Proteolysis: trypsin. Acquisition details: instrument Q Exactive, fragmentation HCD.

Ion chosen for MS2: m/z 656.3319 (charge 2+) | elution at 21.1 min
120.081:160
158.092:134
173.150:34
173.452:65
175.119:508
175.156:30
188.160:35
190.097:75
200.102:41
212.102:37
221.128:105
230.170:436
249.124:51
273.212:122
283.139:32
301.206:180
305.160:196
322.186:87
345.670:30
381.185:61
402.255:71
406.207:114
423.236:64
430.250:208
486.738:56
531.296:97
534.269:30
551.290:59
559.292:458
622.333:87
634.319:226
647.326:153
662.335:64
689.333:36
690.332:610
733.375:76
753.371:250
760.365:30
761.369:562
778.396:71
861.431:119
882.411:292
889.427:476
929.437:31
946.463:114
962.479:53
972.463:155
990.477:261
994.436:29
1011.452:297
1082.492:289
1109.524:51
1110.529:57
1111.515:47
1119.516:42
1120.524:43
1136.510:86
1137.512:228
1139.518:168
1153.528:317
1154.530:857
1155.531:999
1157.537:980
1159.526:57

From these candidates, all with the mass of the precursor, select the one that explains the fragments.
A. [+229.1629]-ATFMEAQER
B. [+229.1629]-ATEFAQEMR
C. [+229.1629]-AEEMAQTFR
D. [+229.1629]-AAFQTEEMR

Answer: C ([+229.1629]-AEEMAQTFR). Matched b and y ion counts: 4 for A, 5 for B, 15 for C and 3 for D.

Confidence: 0.99
Fragment assignments:
mz,ion
175.119,y1
322.186,y2
423.236,y3
551.290,y4
622.333,y5
753.371,y6
882.411,y7
1011.452,y8
301.206,b1
430.250,b2
559.292,b3
690.332,b4
761.369,b5
889.427,b6
990.477,b7
158.092,y1-NH3
305.160,y2-NH3
406.207,y3-NH3
534.269,y4-NH3
994.436,y8-NH3
972.463,b7-H2O
1120.524,b8-NH3
273.212,a1
402.255,a2
531.296,a3
662.335,a4
733.375,a5
861.431,a6
962.479,a7
647.326,p-H2O²⁺
200.102,AQ internal
221.128,TF-CO internal
249.124,TF internal
120.081,Imm-F
230.170,tag ion